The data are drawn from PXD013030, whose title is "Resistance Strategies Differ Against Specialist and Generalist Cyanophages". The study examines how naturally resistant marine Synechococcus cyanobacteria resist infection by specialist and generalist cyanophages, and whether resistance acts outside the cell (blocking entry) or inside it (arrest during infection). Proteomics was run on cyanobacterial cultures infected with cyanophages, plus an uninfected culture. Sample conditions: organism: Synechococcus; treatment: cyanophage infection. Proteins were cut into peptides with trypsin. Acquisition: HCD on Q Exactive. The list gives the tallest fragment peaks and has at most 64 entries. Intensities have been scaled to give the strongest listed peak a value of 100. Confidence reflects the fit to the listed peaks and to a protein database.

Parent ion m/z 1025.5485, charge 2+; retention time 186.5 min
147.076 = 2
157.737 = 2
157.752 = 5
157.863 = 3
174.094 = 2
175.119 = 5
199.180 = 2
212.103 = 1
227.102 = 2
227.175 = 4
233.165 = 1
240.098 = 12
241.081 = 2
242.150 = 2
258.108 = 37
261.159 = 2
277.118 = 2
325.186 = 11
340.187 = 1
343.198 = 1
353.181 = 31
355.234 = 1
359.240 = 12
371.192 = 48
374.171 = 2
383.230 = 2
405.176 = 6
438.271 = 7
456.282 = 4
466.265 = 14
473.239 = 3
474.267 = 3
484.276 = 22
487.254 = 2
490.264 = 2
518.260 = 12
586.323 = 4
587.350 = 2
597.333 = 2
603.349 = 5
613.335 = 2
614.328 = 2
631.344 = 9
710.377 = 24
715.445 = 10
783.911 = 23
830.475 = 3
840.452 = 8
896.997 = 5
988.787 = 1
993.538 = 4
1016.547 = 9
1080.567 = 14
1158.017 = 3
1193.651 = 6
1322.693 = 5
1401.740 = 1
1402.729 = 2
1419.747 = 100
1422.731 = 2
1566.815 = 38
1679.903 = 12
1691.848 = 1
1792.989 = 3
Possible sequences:
1) EQLIFPEISFDKIDSIR [0.99]
Chemical formula: C94H148N22O29
Backbone bonds with an ion: 11 of 16
Order taken from the database: E1-Q2, F10-K12, D14-I16
What each peak is:
1419.75 → y12
371.19 → b3
1566.82 → y13
258.11 → b2
353.18 → b3-H2O
710.38 → y12 2+
783.91 → y13 2+
484.28 → b4
1080.57 → y9
466.27 → b4-H2O
1679.90 → y14
240.10 → b2-H2O
631.34 → b5
1016.55 → p-H2O 2+
840.45 → y14 2+
1193.65 → y10
175.12 → y1
897.00 → y15 2+
603.35 → y5
1322.69 → y11
456.28 → a4
993.54 → y8
227.18 → internal LI
586.32 → y5-NH3
473.24 → y4-NH3
1792.99 → y15
227.10 → internal PE
1402.73 → y12-NH3
613.34 → b5-H2O
241.08 → b2-NH3
199.18 → internal LI-CO
242.15 → internal QL
261.16 → internal IF
490.26 → y4
487.25 → internal IFPE
597.33 → y10 2+
614.33 → b5-H2O iso1
374.17 → internal FPE
233.17 → internal IF-CO
355.23 → internal QLI
340.19 → internal PEI
1401.74 → y12-H2O
343.20 → a3